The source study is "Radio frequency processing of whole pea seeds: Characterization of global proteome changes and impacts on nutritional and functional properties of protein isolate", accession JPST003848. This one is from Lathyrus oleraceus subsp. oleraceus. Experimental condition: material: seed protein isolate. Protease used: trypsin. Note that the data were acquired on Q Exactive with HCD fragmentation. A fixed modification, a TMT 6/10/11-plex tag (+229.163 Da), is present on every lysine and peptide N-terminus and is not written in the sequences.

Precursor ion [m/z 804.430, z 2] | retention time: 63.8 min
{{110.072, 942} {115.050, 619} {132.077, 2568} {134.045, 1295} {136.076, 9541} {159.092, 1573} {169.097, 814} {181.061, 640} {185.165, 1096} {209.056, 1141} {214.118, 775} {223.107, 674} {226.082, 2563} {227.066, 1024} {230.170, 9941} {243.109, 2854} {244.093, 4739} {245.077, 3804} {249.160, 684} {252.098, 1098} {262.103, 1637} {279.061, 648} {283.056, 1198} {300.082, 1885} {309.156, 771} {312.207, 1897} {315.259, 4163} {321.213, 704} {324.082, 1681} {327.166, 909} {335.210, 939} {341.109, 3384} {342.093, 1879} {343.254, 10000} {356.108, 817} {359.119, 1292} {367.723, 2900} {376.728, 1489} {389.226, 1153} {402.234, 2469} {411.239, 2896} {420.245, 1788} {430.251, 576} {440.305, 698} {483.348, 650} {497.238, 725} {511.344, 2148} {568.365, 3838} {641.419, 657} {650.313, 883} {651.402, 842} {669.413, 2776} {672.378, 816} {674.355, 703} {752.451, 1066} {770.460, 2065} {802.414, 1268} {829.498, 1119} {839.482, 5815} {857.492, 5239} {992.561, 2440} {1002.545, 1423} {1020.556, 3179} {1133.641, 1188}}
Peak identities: [(134.045, "y1"), (262.103, "y2"), (343.254, "b1"), (440.305, "b2"), (511.344, "b3"), (568.365, "b4"), (669.413, "b5"), (770.460, "b6"), (857.492, "b7"), (1020.556, "b8"), (1133.641, "b9"), (244.093, "y2-H2O"), (245.077, "y2-NH3"), (359.119, "y3-NH3"), (651.402, "b5-H2O"), (752.451, "b6-H2O"), (839.482, "b7-H2O"), (1002.545, "b8-H2O"), (315.259, "a1"), (483.348, "a3"), (641.419, "a5"), (829.498, "a7"), (992.561, "a8"), (169.097, "PA internal"), (214.118, "VN internal"), (243.109, "NQ internal"), (327.166, "PAGT internal"), (136.076, "imm(Y)"), (230.170, "tag ion")]
Peptide: IPAGTTSYLVNQD (0.50); LPAGTTSYLVNQD (0.50)
Leucine and isoleucine cannot be told apart here.